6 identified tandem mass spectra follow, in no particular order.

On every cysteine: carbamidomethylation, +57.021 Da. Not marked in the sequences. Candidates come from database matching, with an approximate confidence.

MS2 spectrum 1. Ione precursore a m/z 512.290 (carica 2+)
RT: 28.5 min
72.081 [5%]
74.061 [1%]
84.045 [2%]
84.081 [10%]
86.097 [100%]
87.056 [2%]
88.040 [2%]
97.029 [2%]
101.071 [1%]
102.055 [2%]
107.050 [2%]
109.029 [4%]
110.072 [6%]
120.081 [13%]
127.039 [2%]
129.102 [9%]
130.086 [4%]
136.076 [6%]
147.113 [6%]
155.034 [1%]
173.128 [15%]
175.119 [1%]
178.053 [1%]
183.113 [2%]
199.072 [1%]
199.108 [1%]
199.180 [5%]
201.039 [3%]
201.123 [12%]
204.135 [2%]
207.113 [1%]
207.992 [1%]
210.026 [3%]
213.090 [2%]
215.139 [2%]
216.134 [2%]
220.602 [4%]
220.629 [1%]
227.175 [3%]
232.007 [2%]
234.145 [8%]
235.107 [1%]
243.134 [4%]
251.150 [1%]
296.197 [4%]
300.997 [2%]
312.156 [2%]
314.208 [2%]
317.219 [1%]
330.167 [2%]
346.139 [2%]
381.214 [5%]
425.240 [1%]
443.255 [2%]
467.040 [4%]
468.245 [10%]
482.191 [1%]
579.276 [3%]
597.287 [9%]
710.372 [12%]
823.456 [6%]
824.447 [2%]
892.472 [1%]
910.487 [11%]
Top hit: ISIIESFSK (99%)
PTMs: none
Share of listed intensity explained: 79%
Observed mass: 1022.565 Da
Residues whose order the peaks leave open: none
Interpreted peaks:
* 84.045 = Imm-E-H2O
* 84.081 = Imm-K-NH3
* 86.097 = Imm-L/I
* 102.055 = Imm-E
* 120.081 = Imm-F
* 129.102 = y1-H2O
* 130.086 = y1-NH3
* 147.113 = y1
* 173.128 = a2
* 183.113 = b2-H2O
* 199.180 = II-CO internal
* 201.123 = b2
* 207.113 = SF-CO internal
* 215.139 = IE-CO internal
* 216.134 = y2-H2O
* 227.175 = II internal
* 234.145 = y2
* 235.107 = SF internal
* 243.134 = IE internal
* 296.197 = b3-H2O
* 312.156 = IES-H2O internal
* 314.208 = b3
* 330.167 = IES internal
* 381.214 = y3
* 468.245 = y4
* 579.276 = y5-H2O
* 597.287 = y5
* 710.372 = y6
* 823.456 = y7
* 892.472 = y8-H2O
* 910.487 = y8

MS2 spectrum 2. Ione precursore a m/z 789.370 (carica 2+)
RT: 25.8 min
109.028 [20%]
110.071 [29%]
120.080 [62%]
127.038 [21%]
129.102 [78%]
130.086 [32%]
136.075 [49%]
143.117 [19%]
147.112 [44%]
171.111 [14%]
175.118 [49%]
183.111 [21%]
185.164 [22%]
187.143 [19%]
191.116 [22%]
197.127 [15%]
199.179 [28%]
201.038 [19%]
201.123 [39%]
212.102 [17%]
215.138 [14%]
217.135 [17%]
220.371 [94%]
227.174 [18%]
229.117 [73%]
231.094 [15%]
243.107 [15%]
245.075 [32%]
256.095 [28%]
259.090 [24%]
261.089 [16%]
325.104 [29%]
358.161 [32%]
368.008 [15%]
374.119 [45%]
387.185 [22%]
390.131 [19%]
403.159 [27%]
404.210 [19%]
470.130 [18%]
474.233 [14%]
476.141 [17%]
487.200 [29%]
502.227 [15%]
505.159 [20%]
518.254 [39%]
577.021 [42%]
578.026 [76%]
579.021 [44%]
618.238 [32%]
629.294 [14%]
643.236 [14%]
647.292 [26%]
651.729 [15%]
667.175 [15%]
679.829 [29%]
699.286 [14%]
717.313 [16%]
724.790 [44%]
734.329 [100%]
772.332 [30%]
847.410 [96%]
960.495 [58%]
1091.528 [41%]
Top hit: LDEEMLLSENQEK (99%)
PTMs: none
Share of listed intensity explained: 42%
Observed mass: 1576.725 Da
Residues whose order the peaks leave open: L1-D2, Q11-E12
Interpreted peaks:
* 129.102 = y1-H2O
* 130.086 = y1-NH3
* 147.112 = y1
* 201.123 = a2
* 229.117 = b2
* 358.161 = b3
* 374.119 = DEE internal
* 387.185 = y3-NH3
* 390.131 = EEM internal
* 404.210 = y3
* 487.200 = b4
* 505.159 = DEEM internal
* 518.254 = y4
* 618.238 = b5
* 629.294 = y5-H2O
* 647.292 = y5
* 734.329 = y6
* 847.410 = y7
* 960.495 = y8
* 1091.528 = y9

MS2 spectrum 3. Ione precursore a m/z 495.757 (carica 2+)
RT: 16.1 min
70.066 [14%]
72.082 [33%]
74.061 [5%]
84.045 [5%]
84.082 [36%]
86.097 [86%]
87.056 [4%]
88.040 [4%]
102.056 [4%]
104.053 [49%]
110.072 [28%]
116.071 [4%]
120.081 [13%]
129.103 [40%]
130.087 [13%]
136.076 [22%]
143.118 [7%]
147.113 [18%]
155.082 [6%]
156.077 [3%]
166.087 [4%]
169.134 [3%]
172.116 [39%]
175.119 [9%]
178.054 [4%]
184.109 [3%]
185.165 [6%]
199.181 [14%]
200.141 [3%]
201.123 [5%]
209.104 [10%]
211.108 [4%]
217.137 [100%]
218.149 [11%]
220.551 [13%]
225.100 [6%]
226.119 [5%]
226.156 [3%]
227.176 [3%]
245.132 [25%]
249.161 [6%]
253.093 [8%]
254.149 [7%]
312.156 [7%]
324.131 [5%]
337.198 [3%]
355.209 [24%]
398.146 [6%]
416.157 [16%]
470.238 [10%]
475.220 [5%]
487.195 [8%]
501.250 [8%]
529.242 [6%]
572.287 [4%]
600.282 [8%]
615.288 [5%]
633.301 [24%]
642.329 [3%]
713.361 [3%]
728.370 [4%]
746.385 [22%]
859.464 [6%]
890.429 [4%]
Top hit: MLIYDHAK (99%)
PTMs: none
Share of listed intensity explained: 71%
Observed mass: 989.499 Da
Residues whose order the peaks leave open: none
Interpreted peaks:
* 84.082 = Imm-K-NH3
* 86.097 = Imm-L/I
* 88.040 = Imm-D
* 104.053 = Imm-M
* 110.072 = Imm-H
* 129.103 = y1-H2O
* 130.087 = y1-NH3
* 136.076 = Imm-Y
* 147.113 = y1
* 199.181 = LI-CO internal
* 200.141 = y2-H2O
* 201.123 = y2-NH3
* 209.104 = HA internal
* 217.137 = a2
* 218.149 = y2
* 225.100 = DH-CO internal
* 227.176 = LI internal
* 245.132 = b2
* 253.093 = DH internal
* 324.131 = DHA internal
* 337.198 = y3-H2O
* 355.209 = y3
* 416.157 = YDH internal
* 470.238 = y4
* 487.195 = YDHA internal
* 529.242 = IYDH internal
* 615.288 = y5-H2O
* 633.301 = y5
* 728.370 = y6-H2O
* 746.385 = y6
* 859.464 = y7

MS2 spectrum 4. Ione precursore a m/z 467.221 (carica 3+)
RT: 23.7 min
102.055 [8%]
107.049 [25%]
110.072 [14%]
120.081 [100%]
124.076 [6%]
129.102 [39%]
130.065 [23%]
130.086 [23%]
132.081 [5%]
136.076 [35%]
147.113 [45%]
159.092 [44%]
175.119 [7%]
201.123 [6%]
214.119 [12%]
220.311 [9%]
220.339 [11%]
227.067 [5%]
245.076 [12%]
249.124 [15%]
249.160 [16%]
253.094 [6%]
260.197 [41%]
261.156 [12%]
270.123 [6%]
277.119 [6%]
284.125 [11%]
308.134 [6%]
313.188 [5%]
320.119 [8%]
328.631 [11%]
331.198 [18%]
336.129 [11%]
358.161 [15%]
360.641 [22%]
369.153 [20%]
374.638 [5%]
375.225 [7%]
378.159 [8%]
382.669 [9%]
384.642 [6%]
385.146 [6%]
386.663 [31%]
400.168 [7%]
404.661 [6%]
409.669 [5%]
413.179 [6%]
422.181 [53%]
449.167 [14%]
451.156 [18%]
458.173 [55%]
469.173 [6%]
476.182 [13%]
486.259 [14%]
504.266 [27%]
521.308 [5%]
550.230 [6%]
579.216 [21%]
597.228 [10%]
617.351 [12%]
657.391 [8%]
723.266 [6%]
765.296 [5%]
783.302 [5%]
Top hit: ESHDQWIEDIK (99%)
PTMs: none
Share of listed intensity explained: 35%
Observed mass: 1398.641 Da
Residues whose order the peaks leave open: E1-D4
Interpreted peaks:
* 102.055 = a1
* 110.072 = Imm-H
* 129.102 = y1-H2O
* 130.086 = y1-NH3
* 147.113 = y1
* 159.092 = Imm-W
* 260.197 = y2
* 336.129 = b3-H2O
* 358.161 = IED internal
* 375.225 = y3
* 451.156 = b4-H2O
* 469.173 = b4
* 486.259 = y4-H2O
* 504.266 = y4
* 579.216 = b5-H2O
* 597.228 = b5
* 617.351 = y5
* 765.296 = b6-H2O
* 783.302 = b6

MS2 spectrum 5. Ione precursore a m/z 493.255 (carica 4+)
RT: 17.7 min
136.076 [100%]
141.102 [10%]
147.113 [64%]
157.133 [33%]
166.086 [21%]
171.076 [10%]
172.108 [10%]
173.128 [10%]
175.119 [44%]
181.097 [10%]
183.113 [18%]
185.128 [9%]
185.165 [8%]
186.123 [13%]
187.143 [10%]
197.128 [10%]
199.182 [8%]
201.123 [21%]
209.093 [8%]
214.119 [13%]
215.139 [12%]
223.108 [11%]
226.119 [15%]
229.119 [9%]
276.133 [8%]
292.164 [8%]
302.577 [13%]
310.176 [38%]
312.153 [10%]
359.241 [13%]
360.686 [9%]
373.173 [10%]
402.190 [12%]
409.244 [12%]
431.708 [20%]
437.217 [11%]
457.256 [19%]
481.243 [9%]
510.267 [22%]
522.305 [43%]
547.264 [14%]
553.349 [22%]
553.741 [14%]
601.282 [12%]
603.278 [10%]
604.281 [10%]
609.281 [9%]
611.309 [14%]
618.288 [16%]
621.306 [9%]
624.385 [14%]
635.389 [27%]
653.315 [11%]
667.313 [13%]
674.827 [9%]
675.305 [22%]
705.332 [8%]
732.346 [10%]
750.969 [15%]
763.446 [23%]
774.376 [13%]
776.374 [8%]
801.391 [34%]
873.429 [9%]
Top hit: LDKEDNRWPGHNVVYK (90%)
PTMs: none
Share of listed intensity explained: 28%
Observed mass: 1968.991 Da
Residues whose order the peaks leave open: L1-D2, K3-D5, N6-W8, P9-H11, N12-V13
Interpreted peaks:
* 136.076 = Imm-Y
* 147.113 = y1
* 201.123 = a2
* 229.119 = b2
* 292.164 = y2-H2O
* 310.176 = y2
* 373.173 = DKE internal
* 409.244 = y3
* 457.256 = y8++
* 601.282 = b5
* 674.827 = b11++

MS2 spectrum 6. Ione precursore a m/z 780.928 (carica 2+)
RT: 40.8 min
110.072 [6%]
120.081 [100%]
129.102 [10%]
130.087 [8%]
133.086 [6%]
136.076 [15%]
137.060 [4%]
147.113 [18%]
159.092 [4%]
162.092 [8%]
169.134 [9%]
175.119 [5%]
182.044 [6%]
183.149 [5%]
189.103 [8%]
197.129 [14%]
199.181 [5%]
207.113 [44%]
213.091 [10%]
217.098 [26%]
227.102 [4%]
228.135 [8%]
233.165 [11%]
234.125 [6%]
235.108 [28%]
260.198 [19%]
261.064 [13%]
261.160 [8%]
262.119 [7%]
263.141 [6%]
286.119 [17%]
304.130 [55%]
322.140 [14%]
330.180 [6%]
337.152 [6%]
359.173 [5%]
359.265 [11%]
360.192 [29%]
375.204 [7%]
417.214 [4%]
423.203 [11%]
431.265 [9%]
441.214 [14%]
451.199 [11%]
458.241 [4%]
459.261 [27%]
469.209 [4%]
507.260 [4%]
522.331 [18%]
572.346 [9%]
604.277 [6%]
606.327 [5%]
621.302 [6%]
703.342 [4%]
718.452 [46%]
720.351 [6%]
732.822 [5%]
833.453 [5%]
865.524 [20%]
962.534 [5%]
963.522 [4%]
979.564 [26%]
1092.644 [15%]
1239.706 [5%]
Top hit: FSSFINFPVYVLK (99%)
PTMs: none
Share of listed intensity explained: 79%
Observed mass: 1559.841 Da
Residues whose order the peaks leave open: F1-S2, P8-V9
Interpreted peaks:
* 120.081 = Imm-F
* 129.102 = y1-H2O
* 130.087 = y1-NH3
* 136.076 = Imm-Y
* 147.113 = y1
* 169.134 = PV-CO internal
* 197.129 = PV internal
* 207.113 = a2
* 217.098 = b2-H2O
* 228.135 = IN internal
* 233.165 = FI-CO internal
* 234.125 = NF-CO internal
* 235.108 = b2
* 260.198 = y2
* 261.160 = FI internal
* 262.119 = NF internal
* 263.141 = VY internal
* 304.130 = b3-H2O
* 322.140 = b3
* 359.173 = NFP internal
* 359.265 = y3
* 360.192 = PVY internal
* 375.204 = FIN internal
* 441.214 = a4
* 451.199 = b4-H2O
* 458.241 = NFPV internal
* 459.261 = PVYV internal
* 469.209 = b4
* 507.260 = FPVY internal
* 522.331 = y4
* 572.346 = PVYVL internal
* 718.452 = y6
* 865.524 = y7
* 962.534 = y8-NH3
* 979.564 = y8
* 1092.644 = y9
* 1239.706 = y10

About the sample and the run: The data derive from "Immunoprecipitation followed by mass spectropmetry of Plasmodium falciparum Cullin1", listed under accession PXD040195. The sample was sourced from Plasmodium falciparum 3D7. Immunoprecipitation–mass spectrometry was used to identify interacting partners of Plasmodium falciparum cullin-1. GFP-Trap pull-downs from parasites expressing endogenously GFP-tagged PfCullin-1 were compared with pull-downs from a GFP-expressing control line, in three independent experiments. Experimental condition: material: parasite lysate (asexual erythrocytic stages); genotype: GFP-expressing control; treatment: GFP-Trap immunoprecipitation; time: asynchronous culture; medium: RPMI 1640-albumax with human erythrocytes; extract: GFP-Trap eluate, in-gel tryptic digest. enzyme=trypsin. These are HCD spectra acquired on Q Exactive HF.